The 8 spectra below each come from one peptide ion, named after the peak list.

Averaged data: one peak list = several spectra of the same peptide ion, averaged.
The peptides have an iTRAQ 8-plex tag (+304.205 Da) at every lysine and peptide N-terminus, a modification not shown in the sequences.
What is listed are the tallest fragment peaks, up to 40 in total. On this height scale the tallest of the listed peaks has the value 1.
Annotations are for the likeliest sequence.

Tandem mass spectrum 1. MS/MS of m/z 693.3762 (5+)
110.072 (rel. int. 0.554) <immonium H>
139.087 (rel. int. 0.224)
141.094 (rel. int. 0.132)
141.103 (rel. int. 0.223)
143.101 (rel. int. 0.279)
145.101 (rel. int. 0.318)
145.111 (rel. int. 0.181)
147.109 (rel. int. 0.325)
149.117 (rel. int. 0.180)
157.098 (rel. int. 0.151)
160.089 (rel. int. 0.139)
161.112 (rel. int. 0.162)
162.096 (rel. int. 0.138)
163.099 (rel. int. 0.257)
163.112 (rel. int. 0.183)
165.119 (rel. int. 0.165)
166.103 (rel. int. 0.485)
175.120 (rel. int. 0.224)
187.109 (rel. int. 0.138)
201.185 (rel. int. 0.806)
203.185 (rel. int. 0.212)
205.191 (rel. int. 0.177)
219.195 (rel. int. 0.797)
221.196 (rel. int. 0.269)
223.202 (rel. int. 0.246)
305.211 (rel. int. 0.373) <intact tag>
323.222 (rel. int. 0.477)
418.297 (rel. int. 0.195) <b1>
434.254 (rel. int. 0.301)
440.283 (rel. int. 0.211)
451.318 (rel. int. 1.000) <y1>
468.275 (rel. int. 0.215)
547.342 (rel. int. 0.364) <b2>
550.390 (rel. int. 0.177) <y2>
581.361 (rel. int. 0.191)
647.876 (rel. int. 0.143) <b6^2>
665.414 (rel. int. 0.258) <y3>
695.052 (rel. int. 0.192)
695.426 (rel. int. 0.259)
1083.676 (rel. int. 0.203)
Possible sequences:
* IEKGEETPEPEHVHTFSEIDVK, probability 90%
Mods: only the fixed ones | Order not fixed by the main ion series: K3-E6, T7-I19

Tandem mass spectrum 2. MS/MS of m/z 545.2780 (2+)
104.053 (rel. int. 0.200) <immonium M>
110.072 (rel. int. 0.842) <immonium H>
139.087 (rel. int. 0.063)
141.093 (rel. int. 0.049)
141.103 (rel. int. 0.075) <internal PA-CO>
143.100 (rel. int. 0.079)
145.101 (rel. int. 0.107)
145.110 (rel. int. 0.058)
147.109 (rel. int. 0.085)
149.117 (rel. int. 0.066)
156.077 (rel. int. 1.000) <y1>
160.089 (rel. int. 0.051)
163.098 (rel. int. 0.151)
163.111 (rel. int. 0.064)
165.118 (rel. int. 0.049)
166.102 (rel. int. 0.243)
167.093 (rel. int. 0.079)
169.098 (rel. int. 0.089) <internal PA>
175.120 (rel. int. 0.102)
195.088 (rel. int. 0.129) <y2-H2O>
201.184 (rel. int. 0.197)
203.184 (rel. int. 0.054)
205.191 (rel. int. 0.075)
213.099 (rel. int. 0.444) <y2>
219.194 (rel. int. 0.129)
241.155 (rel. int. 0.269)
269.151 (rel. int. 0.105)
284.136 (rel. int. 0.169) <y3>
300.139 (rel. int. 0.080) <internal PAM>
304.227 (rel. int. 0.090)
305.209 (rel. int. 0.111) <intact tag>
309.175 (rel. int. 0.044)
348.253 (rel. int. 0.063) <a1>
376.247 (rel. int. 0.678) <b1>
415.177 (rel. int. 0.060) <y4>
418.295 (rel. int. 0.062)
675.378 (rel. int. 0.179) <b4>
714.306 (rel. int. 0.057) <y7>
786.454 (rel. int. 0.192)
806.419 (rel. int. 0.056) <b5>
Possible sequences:
* APAMMAGH, probability 99%
Mods: only the fixed ones | Order not fixed by the main ion series: P2-M4

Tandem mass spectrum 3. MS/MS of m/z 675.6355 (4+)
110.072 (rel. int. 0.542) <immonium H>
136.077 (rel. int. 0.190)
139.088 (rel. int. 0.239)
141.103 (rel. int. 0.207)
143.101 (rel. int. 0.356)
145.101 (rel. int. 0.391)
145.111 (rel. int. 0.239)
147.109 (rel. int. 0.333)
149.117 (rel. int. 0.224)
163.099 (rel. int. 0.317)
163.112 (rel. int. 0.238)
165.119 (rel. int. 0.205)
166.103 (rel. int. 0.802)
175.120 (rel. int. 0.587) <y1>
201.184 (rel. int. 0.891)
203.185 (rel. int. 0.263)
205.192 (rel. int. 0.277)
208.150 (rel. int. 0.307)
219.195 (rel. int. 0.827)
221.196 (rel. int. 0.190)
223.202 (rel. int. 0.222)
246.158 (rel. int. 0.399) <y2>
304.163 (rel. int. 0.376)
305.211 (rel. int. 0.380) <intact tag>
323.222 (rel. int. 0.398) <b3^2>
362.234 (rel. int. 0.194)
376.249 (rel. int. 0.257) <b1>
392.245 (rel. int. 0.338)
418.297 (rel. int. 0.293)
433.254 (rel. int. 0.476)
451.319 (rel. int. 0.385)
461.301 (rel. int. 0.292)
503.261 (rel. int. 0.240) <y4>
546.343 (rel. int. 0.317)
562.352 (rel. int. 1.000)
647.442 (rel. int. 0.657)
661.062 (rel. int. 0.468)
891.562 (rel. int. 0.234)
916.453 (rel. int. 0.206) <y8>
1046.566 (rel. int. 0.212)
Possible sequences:
* ALRPLPDKFHGLQDQEAR, probability 90%
Mods: only the fixed ones | Order not fixed by the main ion series: L2-R3, P4-H10, G11-D14, Q15-E16

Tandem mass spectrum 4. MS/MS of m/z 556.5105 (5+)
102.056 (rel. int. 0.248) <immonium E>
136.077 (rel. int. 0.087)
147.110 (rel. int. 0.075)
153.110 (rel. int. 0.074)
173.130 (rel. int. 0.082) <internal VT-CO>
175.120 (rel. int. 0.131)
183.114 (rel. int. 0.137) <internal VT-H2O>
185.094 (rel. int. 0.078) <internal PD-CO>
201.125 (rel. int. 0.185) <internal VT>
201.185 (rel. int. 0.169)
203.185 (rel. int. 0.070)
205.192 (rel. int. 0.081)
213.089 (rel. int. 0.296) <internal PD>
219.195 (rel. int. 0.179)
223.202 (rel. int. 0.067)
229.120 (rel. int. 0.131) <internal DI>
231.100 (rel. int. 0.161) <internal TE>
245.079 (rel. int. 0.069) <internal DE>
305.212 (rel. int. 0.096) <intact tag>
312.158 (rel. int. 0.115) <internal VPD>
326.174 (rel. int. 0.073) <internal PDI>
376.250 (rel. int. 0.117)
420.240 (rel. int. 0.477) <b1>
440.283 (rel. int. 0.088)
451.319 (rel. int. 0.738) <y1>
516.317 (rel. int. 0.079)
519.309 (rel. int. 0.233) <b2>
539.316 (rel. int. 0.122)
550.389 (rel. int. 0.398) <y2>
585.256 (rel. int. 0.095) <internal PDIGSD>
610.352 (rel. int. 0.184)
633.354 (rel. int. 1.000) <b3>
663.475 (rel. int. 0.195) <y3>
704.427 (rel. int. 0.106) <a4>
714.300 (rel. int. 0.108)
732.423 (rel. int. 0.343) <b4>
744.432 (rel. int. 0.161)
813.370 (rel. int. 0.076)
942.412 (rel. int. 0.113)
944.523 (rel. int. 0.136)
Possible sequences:
* DVNVPDIGSDEVEVTEILVK, probability 90%
Mods: only the fixed ones | Order not fixed by the main ion series: P5-I17

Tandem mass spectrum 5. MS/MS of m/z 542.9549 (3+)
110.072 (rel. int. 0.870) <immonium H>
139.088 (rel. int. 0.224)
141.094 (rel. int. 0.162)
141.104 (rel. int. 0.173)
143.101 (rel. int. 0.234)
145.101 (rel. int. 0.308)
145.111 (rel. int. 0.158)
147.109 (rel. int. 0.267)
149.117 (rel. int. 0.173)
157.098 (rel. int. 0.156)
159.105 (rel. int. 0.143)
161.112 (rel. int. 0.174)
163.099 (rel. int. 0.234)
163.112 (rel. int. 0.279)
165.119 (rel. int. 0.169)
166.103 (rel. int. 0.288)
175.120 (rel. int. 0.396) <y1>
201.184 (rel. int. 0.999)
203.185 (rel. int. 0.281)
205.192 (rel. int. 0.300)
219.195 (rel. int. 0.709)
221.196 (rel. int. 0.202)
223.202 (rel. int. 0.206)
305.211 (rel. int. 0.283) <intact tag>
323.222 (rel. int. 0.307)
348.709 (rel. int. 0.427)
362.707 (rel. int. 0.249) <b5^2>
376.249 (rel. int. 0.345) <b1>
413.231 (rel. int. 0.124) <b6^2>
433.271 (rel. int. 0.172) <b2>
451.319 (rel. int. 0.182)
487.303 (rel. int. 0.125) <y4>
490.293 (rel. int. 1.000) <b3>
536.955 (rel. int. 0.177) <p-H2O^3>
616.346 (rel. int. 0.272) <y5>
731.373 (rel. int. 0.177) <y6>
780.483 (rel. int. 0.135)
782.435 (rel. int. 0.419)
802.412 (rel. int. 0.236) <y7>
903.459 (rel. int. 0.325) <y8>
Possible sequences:
* AGGPHTADEVVNR, probability 99%
Mods: only the fixed ones | Order not fixed by the main ion series: P4-H5, V10-N12

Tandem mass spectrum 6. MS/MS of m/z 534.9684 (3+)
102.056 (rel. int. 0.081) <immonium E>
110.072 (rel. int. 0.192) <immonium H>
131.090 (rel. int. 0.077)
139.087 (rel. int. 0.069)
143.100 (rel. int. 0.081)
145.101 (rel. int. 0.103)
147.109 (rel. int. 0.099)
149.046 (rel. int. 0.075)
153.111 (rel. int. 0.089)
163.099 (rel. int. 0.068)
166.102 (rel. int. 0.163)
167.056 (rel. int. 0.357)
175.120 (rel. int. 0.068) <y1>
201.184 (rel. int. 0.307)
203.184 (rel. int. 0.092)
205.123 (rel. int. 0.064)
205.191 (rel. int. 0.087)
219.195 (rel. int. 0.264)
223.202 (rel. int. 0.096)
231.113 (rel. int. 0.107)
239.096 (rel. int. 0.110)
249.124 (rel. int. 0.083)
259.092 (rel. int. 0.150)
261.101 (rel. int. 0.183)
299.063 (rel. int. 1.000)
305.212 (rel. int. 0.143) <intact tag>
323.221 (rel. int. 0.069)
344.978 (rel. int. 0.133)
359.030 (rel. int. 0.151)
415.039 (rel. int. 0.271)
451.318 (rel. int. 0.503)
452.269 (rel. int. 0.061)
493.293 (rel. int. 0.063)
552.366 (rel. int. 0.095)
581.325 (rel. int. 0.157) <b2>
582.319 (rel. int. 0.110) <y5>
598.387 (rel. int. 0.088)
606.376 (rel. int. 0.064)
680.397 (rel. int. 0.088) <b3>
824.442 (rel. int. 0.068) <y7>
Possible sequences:
* FEVVLEHNGVR, probability 90%
Mods: only the fixed ones | Order not fixed by the main ion series: F1-E2, L5-E6, H7-V10

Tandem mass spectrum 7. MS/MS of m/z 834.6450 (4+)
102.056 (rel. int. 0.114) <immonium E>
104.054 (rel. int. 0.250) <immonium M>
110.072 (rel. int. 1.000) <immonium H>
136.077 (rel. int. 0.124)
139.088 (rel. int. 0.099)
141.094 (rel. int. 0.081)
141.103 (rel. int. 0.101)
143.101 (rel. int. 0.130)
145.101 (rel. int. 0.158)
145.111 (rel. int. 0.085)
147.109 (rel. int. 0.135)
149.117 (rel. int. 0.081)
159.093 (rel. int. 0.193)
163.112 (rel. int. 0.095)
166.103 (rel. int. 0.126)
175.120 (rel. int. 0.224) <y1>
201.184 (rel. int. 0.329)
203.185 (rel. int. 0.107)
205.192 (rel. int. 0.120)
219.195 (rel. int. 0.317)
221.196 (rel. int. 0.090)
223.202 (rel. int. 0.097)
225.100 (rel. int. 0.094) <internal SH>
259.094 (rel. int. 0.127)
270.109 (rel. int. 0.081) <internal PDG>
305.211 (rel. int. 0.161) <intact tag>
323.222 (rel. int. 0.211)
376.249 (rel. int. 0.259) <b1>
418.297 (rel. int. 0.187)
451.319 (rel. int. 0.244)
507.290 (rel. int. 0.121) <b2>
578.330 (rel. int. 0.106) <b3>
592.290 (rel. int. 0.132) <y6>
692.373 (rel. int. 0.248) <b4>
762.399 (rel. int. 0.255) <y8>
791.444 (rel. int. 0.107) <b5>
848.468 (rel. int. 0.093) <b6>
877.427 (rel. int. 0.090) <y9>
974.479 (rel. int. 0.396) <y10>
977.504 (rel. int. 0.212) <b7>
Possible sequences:
* AMANVGEMTLMSHFAEAEHPDGISGAMAR, probability 90%
Mods: only the fixed ones | Order not fixed by the main ion series: M8-H19, G22-I23, S24-A28

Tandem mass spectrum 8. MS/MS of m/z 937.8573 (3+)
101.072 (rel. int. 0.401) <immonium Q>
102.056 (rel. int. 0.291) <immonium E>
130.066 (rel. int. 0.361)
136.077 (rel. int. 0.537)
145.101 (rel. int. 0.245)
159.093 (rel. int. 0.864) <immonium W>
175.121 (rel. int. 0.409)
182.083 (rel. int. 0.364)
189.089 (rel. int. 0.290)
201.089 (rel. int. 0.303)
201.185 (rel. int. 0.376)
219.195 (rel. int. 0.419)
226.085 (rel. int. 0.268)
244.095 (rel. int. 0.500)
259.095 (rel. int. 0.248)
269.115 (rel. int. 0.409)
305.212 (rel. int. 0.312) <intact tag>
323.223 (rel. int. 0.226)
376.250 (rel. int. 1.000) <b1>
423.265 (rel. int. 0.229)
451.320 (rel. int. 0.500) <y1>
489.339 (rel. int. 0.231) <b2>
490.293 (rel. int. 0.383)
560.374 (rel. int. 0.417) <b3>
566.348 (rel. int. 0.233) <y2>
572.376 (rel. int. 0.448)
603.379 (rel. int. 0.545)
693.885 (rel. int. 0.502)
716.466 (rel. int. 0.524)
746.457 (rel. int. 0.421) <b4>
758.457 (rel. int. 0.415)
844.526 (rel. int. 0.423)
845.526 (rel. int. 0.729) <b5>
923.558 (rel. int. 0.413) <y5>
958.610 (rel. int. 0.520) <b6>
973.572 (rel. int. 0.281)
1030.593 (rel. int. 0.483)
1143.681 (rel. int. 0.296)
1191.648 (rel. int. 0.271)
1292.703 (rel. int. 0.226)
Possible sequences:
* AIAWVLITENMVDQPFLDK, probability 99%
Mods: only the fixed ones | Order not fixed by the main ion series: I7-Q14, P15-L17

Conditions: The sample was prepared from Escherichia coli. Precursor fragmentation: HCD.